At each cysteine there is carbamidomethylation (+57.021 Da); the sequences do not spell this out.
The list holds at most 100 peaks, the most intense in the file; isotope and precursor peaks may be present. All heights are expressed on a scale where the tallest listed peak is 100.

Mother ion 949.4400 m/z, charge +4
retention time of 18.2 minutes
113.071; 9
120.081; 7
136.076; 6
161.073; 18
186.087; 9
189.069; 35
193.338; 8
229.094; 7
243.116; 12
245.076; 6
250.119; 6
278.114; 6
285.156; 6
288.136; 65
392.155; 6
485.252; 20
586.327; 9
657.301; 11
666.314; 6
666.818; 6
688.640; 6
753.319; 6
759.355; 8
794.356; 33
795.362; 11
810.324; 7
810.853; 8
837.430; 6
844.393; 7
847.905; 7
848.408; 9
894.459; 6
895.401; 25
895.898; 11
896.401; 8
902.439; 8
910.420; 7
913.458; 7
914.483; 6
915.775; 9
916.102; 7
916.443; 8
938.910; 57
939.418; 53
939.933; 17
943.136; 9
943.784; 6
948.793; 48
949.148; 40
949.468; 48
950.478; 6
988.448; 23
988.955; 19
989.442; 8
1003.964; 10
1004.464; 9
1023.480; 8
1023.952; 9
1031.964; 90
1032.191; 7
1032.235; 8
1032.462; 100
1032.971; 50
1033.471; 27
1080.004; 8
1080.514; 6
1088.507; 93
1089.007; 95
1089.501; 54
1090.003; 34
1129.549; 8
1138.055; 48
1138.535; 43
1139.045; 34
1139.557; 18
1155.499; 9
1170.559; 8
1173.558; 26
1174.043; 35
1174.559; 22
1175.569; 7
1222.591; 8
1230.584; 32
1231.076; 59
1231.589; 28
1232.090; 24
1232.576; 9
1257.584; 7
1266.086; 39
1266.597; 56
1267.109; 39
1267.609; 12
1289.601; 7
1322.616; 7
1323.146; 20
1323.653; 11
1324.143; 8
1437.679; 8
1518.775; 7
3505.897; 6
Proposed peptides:
  GMVLDENYNNLANAVISVSGINHDVTSGDHGDYFR isolated at M+1, 55%
  GMVLDENYN(deam)NLANAVISVSGINHDVTSGDHGDYFR, 10%
  GMVLDEN(deam)YNNLANAVISVSGINHDVTSGDHGDYFR, 10%
  GMVLDENYNN(deam)LANAVISVSGINHDVTSGDHGDYFR, 10%
From protein: Carboxypeptidase N catalytic chain (CPN1, P15169); Location: 344-378; Taxon: Homo sapiens; Observed mass: 3793.731 Da (M+1 peak)
What each peak is for the leading candidate:
* 120.08 = immonium F
* 136.08 = immonium Y
* 161.07 = a2
* 186.09 = internal AN
* 189.07 = b2
* 229.09 = internal NN
* 245.08 = internal DE
* 250.12 = internal NY-CO
* 278.11 = internal NY
* 285.16 = internal NAV
* 288.14 = b3
* 392.16 = internal NYN
* 485.25 = y3
* 657.30 = y5
* 753.32 = y13^2
* 794.36 = y6
* 795.36 = y6 M+1
* 844.39 = y24^3
* 895.40 = y16^2
* 895.90 = y16^2 M+1
* 896.40 = y16^2 M+2
* 938.91 = y17^2
* 939.42 = y17^2 M+1
* 988.45 = y18^2
* 988.96 = y18^2 M+1
* 1031.96 = y19^2
* 1032.46 = y19^2 M+1
* 1032.97 = y19^2 M+2
* 1033.47 = y19^2 M+3
* 1080.00 = y20-NH3^2
* 1080.51 = y20-NH3^2 M+1
* 1088.51 = y20^2
* 1089.01 = y20^2 M+1
* 1089.50 = y20^2 M+2
* 1090.00 = y20^2 M+3
* 1129.55 = y21-NH3^2
* 1138.06 = y21^2
* 1173.56 = y22^2
* 1230.58 = y23^2
* 1231.08 = y23^2 M+1
* 1257.58 = y24-NH3^2
* 1266.09 = y24^2
* 1266.60 = y24^2 M+1
* 1267.11 = y24^2 M+2
* 1267.61 = y24^2 M+3
* 1322.62 = y25^2

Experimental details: The analysed material came from Homo sapiens. Digestion protease: trypsin. Fragment ions were generated by HCD.